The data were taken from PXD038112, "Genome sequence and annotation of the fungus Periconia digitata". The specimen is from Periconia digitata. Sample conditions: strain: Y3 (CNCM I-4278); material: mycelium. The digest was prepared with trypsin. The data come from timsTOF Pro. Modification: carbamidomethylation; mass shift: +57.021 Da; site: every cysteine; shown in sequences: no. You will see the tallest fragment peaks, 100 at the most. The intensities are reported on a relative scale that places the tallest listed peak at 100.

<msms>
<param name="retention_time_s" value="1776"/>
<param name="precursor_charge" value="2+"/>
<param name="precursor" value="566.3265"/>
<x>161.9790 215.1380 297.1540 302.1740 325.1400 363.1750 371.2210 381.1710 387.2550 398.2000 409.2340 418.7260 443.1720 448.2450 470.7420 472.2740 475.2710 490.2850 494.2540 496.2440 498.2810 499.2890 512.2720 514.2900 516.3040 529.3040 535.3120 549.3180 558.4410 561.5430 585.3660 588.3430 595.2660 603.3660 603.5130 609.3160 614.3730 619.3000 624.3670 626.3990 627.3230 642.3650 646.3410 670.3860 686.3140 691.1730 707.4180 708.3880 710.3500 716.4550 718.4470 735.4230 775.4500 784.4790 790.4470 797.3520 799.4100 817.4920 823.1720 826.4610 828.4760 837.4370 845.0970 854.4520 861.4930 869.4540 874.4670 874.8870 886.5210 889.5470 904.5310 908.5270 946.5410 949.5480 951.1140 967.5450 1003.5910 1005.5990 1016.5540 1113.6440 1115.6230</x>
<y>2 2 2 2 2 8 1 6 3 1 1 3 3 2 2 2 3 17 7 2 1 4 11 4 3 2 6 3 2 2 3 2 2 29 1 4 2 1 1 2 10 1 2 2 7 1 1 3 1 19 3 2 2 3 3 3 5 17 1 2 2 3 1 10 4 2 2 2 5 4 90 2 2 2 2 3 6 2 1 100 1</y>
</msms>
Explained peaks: y4 at 490.2850, y5 at 603.3660, y6 at 716.4550, y7 at 817.4920, y8 at 904.5310, y9 at 1003.5910, b5 at 529.3040, y4-H2O at 472.2740, y5-H2O at 585.3660, y8-H2O at 886.5210, b3-H2O at 297.1540, b4-H2O at 398.2000, b5-NH3 at 512.2720, b6-H2O at 624.3670, b8-H2O at 854.4520, b9-H2O at 967.5450, internal TL at 215.1380
Top candidate: QVSTLLTELK - almost certain
Modifications: none
Elemental formula: C50H90N12O17
Calculated mass: 1130.6547 Da
Mass error: -14.3 ppm
Matched intensity: 45%
Backbone bonds with an ion: 6 of 9
Protein: acetyl-CoA C-acyltransferase (PDIGIT_LOCUS3605, A0A9W4U690)